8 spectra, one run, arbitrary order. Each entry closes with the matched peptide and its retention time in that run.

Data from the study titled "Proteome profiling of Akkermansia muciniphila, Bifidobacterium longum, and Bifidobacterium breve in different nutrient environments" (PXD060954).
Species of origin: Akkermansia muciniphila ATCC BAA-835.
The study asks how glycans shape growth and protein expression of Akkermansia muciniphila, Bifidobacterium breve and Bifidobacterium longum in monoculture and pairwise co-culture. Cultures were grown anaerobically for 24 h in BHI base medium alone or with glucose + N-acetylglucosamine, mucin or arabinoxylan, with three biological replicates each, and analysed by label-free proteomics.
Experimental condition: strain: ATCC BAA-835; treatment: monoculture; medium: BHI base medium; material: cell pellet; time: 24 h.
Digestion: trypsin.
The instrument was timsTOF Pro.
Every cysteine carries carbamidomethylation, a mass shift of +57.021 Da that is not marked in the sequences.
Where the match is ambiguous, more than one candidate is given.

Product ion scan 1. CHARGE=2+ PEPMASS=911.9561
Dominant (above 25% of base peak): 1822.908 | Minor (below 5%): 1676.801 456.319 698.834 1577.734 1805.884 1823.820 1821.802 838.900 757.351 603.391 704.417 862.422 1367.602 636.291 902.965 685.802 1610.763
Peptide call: VLVDHCEEHTFPLVK (confidence 99%)
Peak labels: 456.319 [y_4], 603.391 [y_5], 698.834 [y_11^2], 838.900 [b_14^2], 862.422 [y_14^2], 902.965 [p-18^2], 1367.602 [b_11], 1577.734 [b_13], 1610.763 [y_13], 1676.801 [b_14], 1822.908 [p]
Elution time: 14.8 minutes

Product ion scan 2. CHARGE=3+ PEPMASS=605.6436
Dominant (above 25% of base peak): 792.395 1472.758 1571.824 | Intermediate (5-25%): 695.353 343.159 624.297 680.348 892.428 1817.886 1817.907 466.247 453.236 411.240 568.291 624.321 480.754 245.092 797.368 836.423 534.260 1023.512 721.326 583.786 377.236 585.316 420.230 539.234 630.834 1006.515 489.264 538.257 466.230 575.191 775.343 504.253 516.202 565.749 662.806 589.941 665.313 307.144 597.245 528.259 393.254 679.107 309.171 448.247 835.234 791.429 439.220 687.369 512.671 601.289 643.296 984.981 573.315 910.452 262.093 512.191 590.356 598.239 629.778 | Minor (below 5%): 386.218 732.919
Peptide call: ENVIM[Oxidation]GHLIPAGTGFSR (confidence 99%)
Peak labels: 343.159 [b_3], 439.220 [b_4-17], 466.247 [y_4], 624.321 [y_6], 680.348 [y_13^2], 695.353 [y_7], 792.395 [y_8], 797.368 [b_7], 892.428 [b_8-18], 910.452 [b_8], 1006.515 [b_9-17], 1023.512 [b_9], 1472.758 [y_14], 1571.824 [y_15]
Elution time: 17.1 minutes

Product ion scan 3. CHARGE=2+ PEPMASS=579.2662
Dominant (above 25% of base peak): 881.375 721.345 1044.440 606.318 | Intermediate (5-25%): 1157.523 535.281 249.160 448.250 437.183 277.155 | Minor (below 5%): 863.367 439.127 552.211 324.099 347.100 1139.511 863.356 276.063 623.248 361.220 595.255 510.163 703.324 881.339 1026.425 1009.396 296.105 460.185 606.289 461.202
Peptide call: LYCDASSSVR (confidence 99%)
Peak labels: 249.160 [a_2], 276.063 [int CD], 277.155 [b_2], 296.105 [int YC-28], 324.099 [int YC], 347.100 [int CDA], 361.220 [y_3], 437.183 [b_3], 439.127 [int YCD], 448.250 [y_4], 510.163 [int YCDA], 535.281 [y_5], 552.211 [b_4], 595.255 [a_5], 606.318 [y_6], 623.248 [b_5], 721.345 [y_7], 863.367 [y_8-18], 881.375 [y_8], 1026.425 [y_9-18], 1044.440 [y_9], 1157.523 [p]
Elution time: 9.1 minutes

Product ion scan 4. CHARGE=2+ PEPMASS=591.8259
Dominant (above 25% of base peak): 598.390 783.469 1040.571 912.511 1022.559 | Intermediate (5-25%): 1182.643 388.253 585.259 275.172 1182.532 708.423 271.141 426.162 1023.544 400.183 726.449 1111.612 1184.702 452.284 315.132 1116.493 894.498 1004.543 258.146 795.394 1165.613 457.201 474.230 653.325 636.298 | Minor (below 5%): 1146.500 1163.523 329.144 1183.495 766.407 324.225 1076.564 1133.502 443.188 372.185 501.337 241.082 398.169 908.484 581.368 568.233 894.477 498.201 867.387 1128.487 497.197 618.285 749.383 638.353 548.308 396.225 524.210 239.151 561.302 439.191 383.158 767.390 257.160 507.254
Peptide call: AAQEGQPLIQK (confidence 99%)
Peak labels: 257.160 [y_2-18], 258.146 [y_2-17], 271.141 [b_3], 275.172 [y_2], 324.225 [int PLI], 329.144 [int AQE], 372.185 [a_4], 383.158 [b_4-17], 388.253 [y_3], 396.225 [int GQPL], 400.183 [b_4], 439.191 [b_5-18], 443.188 [int QEGQ], 452.284 [int QPLI], 457.201 [b_5], 501.337 [y_4], 568.233 [b_6-17], 581.368 [y_5-17], 585.259 [b_6], 598.390 [y_5], 726.449 [y_6], 783.469 [y_7], 795.394 [b_8], 894.498 [y_8-18], 908.484 [b_9], 912.511 [y_8], 1022.559 [y_9-18], 1023.544 [y_9-17], 1040.571 [y_9], 1111.612 [y_10], 1182.643 [p]
Elution time: 10.2 minutes

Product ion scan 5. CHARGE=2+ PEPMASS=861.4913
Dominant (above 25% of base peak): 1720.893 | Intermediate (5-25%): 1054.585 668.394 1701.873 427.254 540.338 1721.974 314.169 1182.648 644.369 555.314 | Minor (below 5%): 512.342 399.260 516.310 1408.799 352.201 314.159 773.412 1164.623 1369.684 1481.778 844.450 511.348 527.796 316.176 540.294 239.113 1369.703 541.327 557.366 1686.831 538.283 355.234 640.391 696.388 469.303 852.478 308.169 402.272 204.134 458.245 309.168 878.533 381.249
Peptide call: ALELLQPLAEQGGVVGK (confidence 99%)
Peak labels: 204.134 [y_2], 314.169 [b_3], 355.234 [int LLQ], 399.260 [a_4], 402.272 [y_4], 427.254 [b_4], 469.303 [int LELL], 512.342 [a_5], 516.310 [y_6], 527.796 [y_11^2], 540.338 [b_5], 644.369 [y_7], 668.394 [b_6], 696.388 [y_14-17^2], 773.412 [y_8], 844.450 [y_9], 852.478 [p-18^2], 878.533 [b_8], 1054.585 [y_11], 1164.623 [y_12-18], 1182.648 [y_12], 1408.799 [y_14], 1721.974 [p]
Elution time: 21.9 minutes

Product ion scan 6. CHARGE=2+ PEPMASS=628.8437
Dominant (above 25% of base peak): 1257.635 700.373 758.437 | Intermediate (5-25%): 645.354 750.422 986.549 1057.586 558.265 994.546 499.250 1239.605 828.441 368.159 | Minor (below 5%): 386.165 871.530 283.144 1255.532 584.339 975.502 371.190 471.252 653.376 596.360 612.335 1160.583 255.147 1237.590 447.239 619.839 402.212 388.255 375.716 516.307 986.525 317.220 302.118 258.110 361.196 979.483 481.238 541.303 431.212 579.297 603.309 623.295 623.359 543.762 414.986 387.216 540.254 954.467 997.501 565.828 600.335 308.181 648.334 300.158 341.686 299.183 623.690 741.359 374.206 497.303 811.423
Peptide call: GAAADILEQAGIK (confidence 99%)
Peak labels: 258.110 [int AAD], 317.220 [y_3], 368.159 [b_5-18], 371.190 [int LEQ], 386.165 [b_5], 388.255 [y_4], 471.252 [a_6], 481.238 [b_6-18], 499.250 [b_6], 516.307 [y_5], 584.339 [a_7], 600.335 [y_12^2], 612.335 [b_7], 619.839 [p-18^2], 645.354 [y_6], 758.437 [y_7], 871.530 [y_8], 979.483 [b_11-18], 986.549 [y_9], 997.501 [b_11], 1057.586 [y_10]
Elution time: 18.4 minutes

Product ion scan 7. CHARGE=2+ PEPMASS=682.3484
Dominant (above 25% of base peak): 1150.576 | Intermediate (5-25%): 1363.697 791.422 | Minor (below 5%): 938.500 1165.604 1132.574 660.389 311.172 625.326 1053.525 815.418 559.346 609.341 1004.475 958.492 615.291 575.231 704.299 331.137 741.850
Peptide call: GGVPDFMTLEAVK (confidence 99%)
Peak labels: 311.172 [b_4], 559.346 [y_5], 625.326 [y_11^2], 660.389 [y_6], 704.299 [b_7], 791.422 [y_7], 938.500 [y_8], 1053.525 [y_9], 1132.574 [y_10-18], 1150.576 [y_10]
Elution time: 21.4 minutes

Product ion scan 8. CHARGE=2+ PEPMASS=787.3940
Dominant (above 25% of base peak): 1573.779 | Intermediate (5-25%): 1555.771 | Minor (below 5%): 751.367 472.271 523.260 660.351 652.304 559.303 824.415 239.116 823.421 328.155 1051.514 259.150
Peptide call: HTVNAEVYTSPVEK (confidence 99%)
Peak labels: 239.116 [b_2], 472.271 [y_4], 523.260 [b_5], 559.303 [y_5], 652.304 [b_6], 660.351 [y_6], 751.367 [b_7], 823.421 [y_7], 1051.514 [y_9], 1573.779 [p]
Elution time: 11.0 minutes